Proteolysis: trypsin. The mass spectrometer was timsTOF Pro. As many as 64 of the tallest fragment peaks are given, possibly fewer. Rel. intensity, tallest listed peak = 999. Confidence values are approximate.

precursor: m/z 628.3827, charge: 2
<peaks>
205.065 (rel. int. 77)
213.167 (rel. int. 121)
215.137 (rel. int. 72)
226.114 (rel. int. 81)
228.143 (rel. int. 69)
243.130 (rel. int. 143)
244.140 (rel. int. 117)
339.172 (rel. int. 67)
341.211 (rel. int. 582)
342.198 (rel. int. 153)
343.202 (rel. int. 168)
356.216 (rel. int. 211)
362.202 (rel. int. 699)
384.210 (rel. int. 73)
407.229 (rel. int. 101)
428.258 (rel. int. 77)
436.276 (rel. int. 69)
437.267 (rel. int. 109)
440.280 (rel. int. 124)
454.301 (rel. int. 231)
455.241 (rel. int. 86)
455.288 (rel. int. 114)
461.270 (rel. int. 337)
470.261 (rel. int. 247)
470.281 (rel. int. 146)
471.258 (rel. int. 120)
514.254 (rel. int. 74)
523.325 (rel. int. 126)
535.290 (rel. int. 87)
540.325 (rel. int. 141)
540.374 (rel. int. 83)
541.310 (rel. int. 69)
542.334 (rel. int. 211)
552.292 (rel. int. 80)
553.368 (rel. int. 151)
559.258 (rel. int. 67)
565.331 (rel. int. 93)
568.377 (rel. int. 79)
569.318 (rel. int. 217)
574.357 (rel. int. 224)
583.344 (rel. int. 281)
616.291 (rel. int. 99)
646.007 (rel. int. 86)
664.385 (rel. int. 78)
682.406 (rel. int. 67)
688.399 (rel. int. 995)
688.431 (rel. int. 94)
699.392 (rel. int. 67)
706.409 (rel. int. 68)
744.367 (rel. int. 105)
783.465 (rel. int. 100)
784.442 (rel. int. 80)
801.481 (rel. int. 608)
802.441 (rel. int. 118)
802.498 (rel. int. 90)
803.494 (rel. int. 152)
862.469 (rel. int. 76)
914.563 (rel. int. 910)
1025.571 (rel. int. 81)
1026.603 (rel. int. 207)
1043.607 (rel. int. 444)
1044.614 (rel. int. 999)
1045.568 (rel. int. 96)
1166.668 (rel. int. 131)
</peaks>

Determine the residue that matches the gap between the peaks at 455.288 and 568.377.
Peak-to-peak difference 113.089; matches leucine or isoleucine (L/I), residue mass 113.084.

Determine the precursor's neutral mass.
(m/z − 1.00728) × 2 = 1254.751 Da.

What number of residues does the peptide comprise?
Residues: 11.

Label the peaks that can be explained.
* 362.202 = y(3)+ +TNK
* 461.270 = y(4)+ +V
* 574.357 = y(5)+ +I
* 688.399 = y(6)+ +N
* 801.481 = y(7)+ +I
* 914.563 = y(8)+ +L
* 1043.607 = y(9)+ +E
* 342.198 = b(3)+ +VLE
* 455.288 = b(4)+ +L
* 568.377 = b(5)+ +I
* 682.406 = b(6)+ +N
* 783.465 = y(7)-H2O+
* 784.442 = y(7)-NH3+
* 540.374 = a(5)+
* 356.216 = internal-LEL
* 454.301 = internal-LINI
* 470.261 = internal-ELIN

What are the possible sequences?
VLELINIVTNK
Probability: 0.99

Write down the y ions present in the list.
y3, y4, y5, y6, y7, y8 and y9.